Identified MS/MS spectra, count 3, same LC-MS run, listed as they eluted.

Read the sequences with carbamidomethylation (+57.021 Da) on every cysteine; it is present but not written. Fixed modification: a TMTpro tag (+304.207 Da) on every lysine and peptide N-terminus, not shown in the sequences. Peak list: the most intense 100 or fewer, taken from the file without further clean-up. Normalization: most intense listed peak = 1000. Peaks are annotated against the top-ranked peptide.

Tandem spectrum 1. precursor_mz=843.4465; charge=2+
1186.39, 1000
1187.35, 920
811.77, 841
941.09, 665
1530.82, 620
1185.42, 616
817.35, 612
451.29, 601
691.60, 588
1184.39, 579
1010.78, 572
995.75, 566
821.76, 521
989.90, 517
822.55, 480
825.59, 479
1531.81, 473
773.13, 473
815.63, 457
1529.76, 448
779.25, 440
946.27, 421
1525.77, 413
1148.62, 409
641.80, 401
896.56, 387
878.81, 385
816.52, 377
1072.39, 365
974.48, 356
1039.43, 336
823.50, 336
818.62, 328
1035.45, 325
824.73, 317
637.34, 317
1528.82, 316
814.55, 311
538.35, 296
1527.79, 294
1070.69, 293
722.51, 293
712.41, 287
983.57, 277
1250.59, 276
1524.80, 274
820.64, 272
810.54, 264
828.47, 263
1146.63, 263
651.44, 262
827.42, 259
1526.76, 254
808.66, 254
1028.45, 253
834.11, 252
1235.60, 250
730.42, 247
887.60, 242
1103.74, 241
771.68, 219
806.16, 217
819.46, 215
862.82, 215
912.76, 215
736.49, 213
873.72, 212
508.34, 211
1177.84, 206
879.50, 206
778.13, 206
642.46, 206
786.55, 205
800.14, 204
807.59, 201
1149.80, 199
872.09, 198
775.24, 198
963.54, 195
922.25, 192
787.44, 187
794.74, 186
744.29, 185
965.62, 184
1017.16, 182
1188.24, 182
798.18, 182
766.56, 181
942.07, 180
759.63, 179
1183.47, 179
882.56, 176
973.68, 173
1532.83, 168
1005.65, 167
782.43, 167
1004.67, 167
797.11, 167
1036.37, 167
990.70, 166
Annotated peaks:
y1: 451.29
y2: 538.35
y3: 651.44
b3: 712.41
y4: 814.55
y5: 974.48
b5: 1035.45
b5+i: 1036.37
y6: 1103.74
b6: 1148.62
b6+i: 1149.80
b7: 1235.60
y7: 1250.59
Plausible peptides: {"MFECYLSK": "90%"}
Formula: C64[13C]14H122N12[15N]4O20S2; Organism: Homo sapiens

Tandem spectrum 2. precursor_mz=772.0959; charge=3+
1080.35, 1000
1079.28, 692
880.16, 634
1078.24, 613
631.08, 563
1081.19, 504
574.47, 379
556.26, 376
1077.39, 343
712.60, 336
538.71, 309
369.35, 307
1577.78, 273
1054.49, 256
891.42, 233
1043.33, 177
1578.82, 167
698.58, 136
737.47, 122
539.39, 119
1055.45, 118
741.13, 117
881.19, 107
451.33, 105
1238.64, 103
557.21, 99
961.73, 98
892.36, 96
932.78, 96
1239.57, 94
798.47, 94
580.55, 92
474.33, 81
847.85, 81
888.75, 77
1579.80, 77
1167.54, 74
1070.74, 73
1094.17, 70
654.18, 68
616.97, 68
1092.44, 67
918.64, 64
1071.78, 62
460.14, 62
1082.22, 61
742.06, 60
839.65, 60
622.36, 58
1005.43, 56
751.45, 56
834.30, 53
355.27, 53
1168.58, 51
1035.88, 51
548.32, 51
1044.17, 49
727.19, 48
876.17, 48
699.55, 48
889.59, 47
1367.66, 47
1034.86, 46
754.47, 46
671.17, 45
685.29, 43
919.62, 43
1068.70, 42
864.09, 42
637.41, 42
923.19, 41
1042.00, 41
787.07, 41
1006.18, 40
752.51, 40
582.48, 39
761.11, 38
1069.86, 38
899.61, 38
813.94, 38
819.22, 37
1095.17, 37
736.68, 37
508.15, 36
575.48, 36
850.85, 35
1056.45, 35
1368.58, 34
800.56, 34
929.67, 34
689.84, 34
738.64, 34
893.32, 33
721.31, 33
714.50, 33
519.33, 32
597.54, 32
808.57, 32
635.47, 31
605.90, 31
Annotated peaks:
b1^2: 369.35
b3^2: 474.33
b4^2: 538.71
y4: 556.26
y4+i: 557.21
b5^2: 574.47
b6^2: 631.08
b7^2: 712.60
b1: 737.47
b1+i: 738.64
b8^2 or y12^2: 741.13
y6: 834.30
b10^2: 880.16
y7: 891.42
y7+i: 892.36
b3-H2O: 929.67
b11^2: 961.73
y8: 1054.49
y8+i: 1055.45
b13^2: 1070.74
y9: 1167.54
y9+i: 1168.58
y10: 1238.64
y10+i: 1239.57
y11: 1367.66
y11+i: 1368.58
y13: 1577.78
y13+i: 1578.82
Plausible peptides: {"KPLEALYGYDYFAR": "99%"}
Formula: C98[13C]14H166N20[15N]4O28; Organism: Homo sapiens

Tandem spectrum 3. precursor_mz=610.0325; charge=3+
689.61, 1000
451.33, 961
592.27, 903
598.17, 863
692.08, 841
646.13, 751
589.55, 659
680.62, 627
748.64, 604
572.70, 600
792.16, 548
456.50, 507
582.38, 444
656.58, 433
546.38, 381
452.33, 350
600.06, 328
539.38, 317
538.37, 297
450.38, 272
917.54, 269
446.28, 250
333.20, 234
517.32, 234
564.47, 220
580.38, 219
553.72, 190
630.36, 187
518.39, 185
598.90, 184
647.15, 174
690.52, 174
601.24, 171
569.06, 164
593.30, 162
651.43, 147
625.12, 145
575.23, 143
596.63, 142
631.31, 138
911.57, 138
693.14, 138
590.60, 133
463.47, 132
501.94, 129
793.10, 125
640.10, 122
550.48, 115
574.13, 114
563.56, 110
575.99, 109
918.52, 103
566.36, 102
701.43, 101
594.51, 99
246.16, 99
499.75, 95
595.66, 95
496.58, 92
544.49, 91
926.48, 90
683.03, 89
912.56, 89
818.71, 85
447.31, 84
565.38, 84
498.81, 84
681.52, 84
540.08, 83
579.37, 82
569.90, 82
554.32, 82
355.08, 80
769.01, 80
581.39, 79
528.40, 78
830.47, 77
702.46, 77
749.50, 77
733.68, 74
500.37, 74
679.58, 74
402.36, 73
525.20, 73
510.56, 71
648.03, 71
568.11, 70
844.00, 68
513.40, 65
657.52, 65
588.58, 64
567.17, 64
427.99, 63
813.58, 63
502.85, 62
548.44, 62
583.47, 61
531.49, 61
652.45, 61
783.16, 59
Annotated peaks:
y2: 246.16
y3: 333.20
y4: 446.28
y4+i: 447.31
y9^2: 456.50
b2-H2O: 513.40
y5: 517.32
b2: 531.49
b8^2: 564.47
y12^2: 592.27
b9^2: 600.06
y6: 630.36
b10^2: 656.58
b11^2: 692.08
y7: 701.43
b12^2: 748.64
b13^2: 792.16
b5: 830.47
y9: 911.57
y9+i: 912.56
b6: 917.54
b6+i: 918.52
Plausible peptides: {"LLDPSSPLALALSAR": "99%"}
Formula: C76[13C]7H143N19[15N]2O24; Organism: Homo sapiens

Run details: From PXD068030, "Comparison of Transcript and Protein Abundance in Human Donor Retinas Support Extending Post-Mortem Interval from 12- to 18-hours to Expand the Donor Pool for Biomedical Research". The sample under study is from Homo sapiens. Digest: trypsin. MS2 spectra: CID, acquired on Orbitrap Eclipse. The fragment scans are low resolution (about ±0.5 m/z).